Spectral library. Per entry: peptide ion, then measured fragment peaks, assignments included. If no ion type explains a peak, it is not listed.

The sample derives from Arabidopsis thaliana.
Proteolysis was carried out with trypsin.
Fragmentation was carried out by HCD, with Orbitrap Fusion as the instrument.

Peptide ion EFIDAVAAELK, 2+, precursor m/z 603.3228
86.096	51.4 [immonium L/I]
120.080	23.6 [immonium F]
147.113	8.5 [y1]
229.118	16.9 [internal ID]
242.149	7.4 [internal AVA]
249.123	98.3 [a2]
259.107	17.9 [b2-H2O]
260.197	21.4 [y2]
272.124	12.8 [internal AAE]
277.119	46.5 [b2]
286.140	7.6 [internal DAV]
300.156	7.5 [internal IDA]
357.177	8.8 [internal DAVA]
371.230	9.4 [y3-H2O]
372.192	16.7 [b3-H2O]
389.242	10.6 [y3]
460.276	21.4 [y4]
487.220	28.5 [b4-H2O]
531.315	60.9 [y5]
630.383	40.6 [y6]
701.421	48.6 [y7]
816.448	100.0 [y8]
929.533	50.5 [y9]
Probability: 99%

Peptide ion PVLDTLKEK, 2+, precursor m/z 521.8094
84.081	5.5 [immonium K-NH3]
86.096	2.8 [immonium L/I]
129.102	18.4 [y1-H2O]
130.086	3.6 [y1-NH3]
147.113	6.3 [y1]
169.133	100.0 [a2]
197.128	50.4 [b2]
242.186	3.1 [internal LK]
258.145	6.5 [y2-H2O]
276.156	6.7 [y2]
310.213	6.3 [b3]
312.155	5.3 [internal LDT-H2O]
330.166	9.5 [internal LDT]
386.240	2.5 [y3-H2O]
404.250	12.9 [y3]
423.750	3.1 [y7^2]
425.239	11.6 [b4]
443.250	4.7 [internal LDTL]
473.284	3.7 [y8^2]
508.276	3.0 [b5-H2O]
512.805	3.7 [parent-H2O^2]
517.334	4.9 [y4]
526.286	2.8 [b5]
618.381	17.3 [y5]
639.369	2.6 [b6]
733.407	24.0 [y6]
828.479	5.4 [y7-H2O]
846.490	79.2 [y7]
945.558	21.8 [y8]
Probability: 99%

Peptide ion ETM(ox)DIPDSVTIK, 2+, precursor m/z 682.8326
147.112	4.4 [y1]
203.101	3.0 [a2]
213.087	3.8 [b2-H2O]
263.069	12.2 [internal M(ox)D]
300.119	3.8 [internal PDS]
360.121	14.8 [b3-H2O]
361.244	9.5 [y3]
364.117	4.2 [internal TM(ox)D]
376.152	4.6 [internal M(ox)DI]
399.185	2.7 [internal PDSV]
475.148	48.7 [b4-H2O]
493.159	3.3 [b4]
500.234	6.7 [internal PDSVT]
547.343	11.4 [y5]
613.318	3.6 [internal PDSVTI]
662.374	3.7 [y6]
741.411	3.3 [y7-H2O]
759.423	100.0 [y7]
872.506	6.3 [y8]
987.533	12.0 [y9]
Probability: 99%

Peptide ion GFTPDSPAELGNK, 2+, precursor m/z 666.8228
120.080	18.0 [immonium F]
129.102	17.1 [y1-H2O]
143.118	22.3 [internal LG-CO]
171.113	23.1 [internal LG]
177.102	55.1 [a2]
185.092	21.0 [internal SP]
205.097	49.5 [b2]
213.087	21.7 [internal PD]
300.119	25.4 [internal PDS]
306.145	25.2 [b3]
318.177	21.5 [y3]
431.262	24.3 [y4]
505.251	22.4 [y10-H2O^2]
514.258	76.5 [y10^2]
555.776	24.1 [y11-H2O^2]
560.302	12.9 [y5]
564.781	19.7 [y11^2]
657.825	13.5 [parent-H2O^2]
728.395	52.8 [y7]
815.428	59.6 [y8]
930.456	41.7 [y9]
1027.509	100.0 [y10]
Probability: 99%